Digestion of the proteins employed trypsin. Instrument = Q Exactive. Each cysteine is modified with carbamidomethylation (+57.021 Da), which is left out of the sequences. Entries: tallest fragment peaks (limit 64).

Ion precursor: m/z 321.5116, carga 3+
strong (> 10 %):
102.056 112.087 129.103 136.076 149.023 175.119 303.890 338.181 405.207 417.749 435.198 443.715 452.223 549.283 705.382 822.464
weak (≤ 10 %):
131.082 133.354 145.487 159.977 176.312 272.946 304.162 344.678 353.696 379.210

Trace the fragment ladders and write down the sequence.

A precursor at m/z 321.5116 with charge 3+ means a neutral mass of 961.513 Da.

y series, C-terminal end first, starting from the mass of water plus a proton (19.018):
y1 175.119: +156.101 = R
y2 338.181: +163.062 = Y
y3 452.223: +114.042 = N
y4 549.283: +97.060 = P
y5 705.382: +156.099 = R
Subtracting the last y ion from MH+: 257.14 = a gap that may be E + K, or R + T (this step gives no order)

Partial sequence: [gap 257.14]RPNYR.

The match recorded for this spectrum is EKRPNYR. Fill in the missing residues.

257.14 = EK (calculated 257.138)
The whole peptide comes to 961.509 Da, against 961.513 measured.

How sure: 0.99
Peak assignments:
a_1	102.056
immonium R-NH3	112.087
immonium Y	136.076
y_1	175.119
y_2	338.181
y_5-NH3^2	344.678
y_3-NH3	435.198
y_3	452.223
y_4	549.283
y_5	705.382